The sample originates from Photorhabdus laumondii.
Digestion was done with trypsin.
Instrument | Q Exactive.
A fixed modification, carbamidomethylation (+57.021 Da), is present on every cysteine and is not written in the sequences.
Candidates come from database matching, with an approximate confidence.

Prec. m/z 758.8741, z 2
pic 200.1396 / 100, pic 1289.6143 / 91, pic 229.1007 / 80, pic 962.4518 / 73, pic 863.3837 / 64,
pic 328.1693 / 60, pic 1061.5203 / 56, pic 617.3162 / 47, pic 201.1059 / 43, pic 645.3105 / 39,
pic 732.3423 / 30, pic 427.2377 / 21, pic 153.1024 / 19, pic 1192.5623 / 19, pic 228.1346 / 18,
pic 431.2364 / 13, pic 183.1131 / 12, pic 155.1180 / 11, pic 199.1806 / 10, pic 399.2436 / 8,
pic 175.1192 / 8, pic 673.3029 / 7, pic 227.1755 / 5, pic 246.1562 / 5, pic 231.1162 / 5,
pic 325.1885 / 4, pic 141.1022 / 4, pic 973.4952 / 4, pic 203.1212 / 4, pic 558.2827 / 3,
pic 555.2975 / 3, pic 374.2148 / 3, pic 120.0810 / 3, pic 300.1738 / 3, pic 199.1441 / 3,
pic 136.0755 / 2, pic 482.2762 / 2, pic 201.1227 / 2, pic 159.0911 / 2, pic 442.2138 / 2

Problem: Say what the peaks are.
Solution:
y1 +R 175.1192
y2 +A 246.1562
y3 +Q 374.2148
y4 +G 431.2364
y5 +W 617.3162
y6 +D 732.3423
y7 +M 863.3837
y8 +V 962.4518
y9 +V 1061.5203
y10 +M 1192.5623
y11 +P 1289.6143
y11(2+) 645.3105
b2 +NI 228.1346
b3 +P 325.1885
b5 +MV 555.2975
a2 200.1396
int VV 199.1441
int PM-CO 201.1059
int MV-CO 203.1212
int PM 229.1007
int MV 231.1162
int PMV 328.1693
int PMVV 427.2377
int PMVVM 558.2827
int PMVVMD 673.3029
immonium W 159.0911

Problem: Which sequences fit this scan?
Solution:
1. NIPMVVMDWGQAR (very high, 99%)